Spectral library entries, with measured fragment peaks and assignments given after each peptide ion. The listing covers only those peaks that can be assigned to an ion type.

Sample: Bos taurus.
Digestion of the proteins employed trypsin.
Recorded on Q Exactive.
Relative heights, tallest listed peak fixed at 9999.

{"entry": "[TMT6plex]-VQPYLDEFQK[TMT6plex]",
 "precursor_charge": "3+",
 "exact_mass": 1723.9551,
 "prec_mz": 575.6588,
 "peak_mz": [457.297, 120.081, 376.275, 504.334, 230.170, 329.238, 717.413, 487.307, 233.128, 651.402, 945.523, 689.418, 245.077, 102.055, 301.243, 895.471, 1074.566, 244.157, 136.076, 229.118, 830.497, 217.082, 429.303, 780.445, 261.123, 489.234, 101.071, 486.321],
 "intensity": [9999, 7011, 4824, 3999, 3549, 2636, 2571, 1788, 1772, 1720, 1540, 1156, 1091, 1014, 915, 851, 835, 643, 643, 583, 553, 529, 525, 493, 465, 457, 453, 443],
 "ann": ["b2", "immonium F", "y1", "y2", "cleaved tag", "b1", "b4", "y2-NH3", "int. PY-CO", "y3", "b6", "a4", "int. DE", "immonium E", "a1", "y5", "b7", "y2-NH3²⁺", "immonium Y", "int. LD", "b5", "int. DE-CO", "a2", "y4", "int. PY", "int. PYLD", "immonium Q", "y2-H2O"]}
Chance of being right: 99%

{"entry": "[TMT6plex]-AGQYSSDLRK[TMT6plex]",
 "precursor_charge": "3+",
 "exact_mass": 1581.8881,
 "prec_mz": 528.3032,
 "peak_mz": [323.234, 230.170, 938.440, 136.076, 376.276, 486.287, 515.351, 649.352, 301.207, 641.852, 358.227, 458.292, 273.212, 186.087, 628.435, 314.721, 522.297, 266.692, 270.192, 621.353, 736.379, 830.492, 743.459],
 "intensity": [9999, 5299, 3210, 2085, 2085, 1931, 826, 781, 754, 660, 585, 556, 490, 408, 400, 383, 363, 348, 337, 303, 302, 291, 281],
 "ann": ["y3²⁺", "cleaved tag", "b7", "immonium Y", "y1", "b3", "y2-NH3", "b4", "b1", "y9²⁺", "b2", "a3", "a1", "int. GQ", "y3-NH3", "y3-NH3²⁺", "precursor-H2O³⁺", "y2²⁺", "int. LR", "a4", "b5", "y5-NH3", "y4-NH3"]}
Chance of being right: 99%